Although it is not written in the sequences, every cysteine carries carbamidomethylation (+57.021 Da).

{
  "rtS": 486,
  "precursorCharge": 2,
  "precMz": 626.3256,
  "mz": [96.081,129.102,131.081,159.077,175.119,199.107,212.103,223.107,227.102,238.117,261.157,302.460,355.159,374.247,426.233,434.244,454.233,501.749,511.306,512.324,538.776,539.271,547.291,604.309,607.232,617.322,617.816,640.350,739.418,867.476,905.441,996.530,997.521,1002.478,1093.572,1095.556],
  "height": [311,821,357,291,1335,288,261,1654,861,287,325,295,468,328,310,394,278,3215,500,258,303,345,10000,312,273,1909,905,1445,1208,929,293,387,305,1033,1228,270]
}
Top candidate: GTPEQVEHAKR, 99%
Modified residues: none | Intensity explained: 70% | Backbone bonds with an ion: 8 of 10 | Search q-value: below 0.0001 | Neutral mass: 1250.637 Da | Order taken from the database: G1-T2, A9-K10
Ion assignments: 131.081 is a_2 | 159.077 is b_2 | 175.119 is y_1 | 199.107 is internal TP | 227.102 is internal PE | 238.117 is b_3-18 | 355.159 is internal PEQ | 374.247 is y_3 | 434.244 is y_7^2 | 511.306 is y_4 | 538.776 is y_9-17^2 | 539.271 is b_10^2 | 547.291 is y_9^2 | 617.322 is prec-18^2 | 617.816 is prec-17^2 | 640.350 is y_5 | 739.418 is y_6 | 867.476 is y_7 | 996.530 is y_8 | 1093.572 is y_9

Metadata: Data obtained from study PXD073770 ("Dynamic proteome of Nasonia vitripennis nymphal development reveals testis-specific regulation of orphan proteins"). The specimen is from Nasonia vitripennis. The protease used was trypsin. Mass spectrometer: Q Exactive HF.